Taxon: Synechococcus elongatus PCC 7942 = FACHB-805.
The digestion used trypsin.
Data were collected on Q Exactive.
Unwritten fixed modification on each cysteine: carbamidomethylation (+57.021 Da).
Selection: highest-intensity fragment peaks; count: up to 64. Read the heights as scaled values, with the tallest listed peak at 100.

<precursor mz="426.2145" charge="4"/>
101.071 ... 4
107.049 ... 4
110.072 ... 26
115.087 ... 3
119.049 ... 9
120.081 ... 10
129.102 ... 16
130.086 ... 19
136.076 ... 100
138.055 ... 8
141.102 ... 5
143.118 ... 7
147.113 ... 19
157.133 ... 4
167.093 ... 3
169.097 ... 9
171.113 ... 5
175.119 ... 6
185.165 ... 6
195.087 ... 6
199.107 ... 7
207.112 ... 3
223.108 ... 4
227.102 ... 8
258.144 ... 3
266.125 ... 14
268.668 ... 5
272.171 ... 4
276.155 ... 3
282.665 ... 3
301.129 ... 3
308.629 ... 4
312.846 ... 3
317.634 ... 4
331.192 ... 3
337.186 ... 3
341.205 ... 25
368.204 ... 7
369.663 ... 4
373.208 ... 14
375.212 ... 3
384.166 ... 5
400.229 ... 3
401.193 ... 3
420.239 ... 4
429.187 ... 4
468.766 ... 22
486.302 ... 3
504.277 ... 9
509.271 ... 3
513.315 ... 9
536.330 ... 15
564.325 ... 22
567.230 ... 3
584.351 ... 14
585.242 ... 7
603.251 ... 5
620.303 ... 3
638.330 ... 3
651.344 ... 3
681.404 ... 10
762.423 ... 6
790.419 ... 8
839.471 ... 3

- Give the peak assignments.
  y1+ at 147.113; y2+ at 276.155; y3+ at 373.208; y7+ at 839.471; y7++ at 420.239; y8++ at 468.766; y8+++ at 312.846; b3+ at 266.125; b4+ at 429.187; b6+ at 603.251; y1-H2O+ at 129.102; y1-NH3+ at 130.086; y2-H2O+ at 258.144; b6-H2O+ at 585.242; a2+ at 101.071; a4+ at 401.193; internal GH-CO at 167.093; internal GH at 195.087; internal PE-CO at 199.107; internal PE at 227.102; internal HY at 301.129; internal PNR at 368.204; internal PNRPV at 564.325; imm H at 110.072; imm Y at 136.076

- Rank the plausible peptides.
  AGHYSSYPNRPVPEK
Certainty: 99%
Lower-ranked matches: none

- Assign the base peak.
  The annotation at m/z 136.076 is imm Y, which stands for the immonium ion of tyrosine.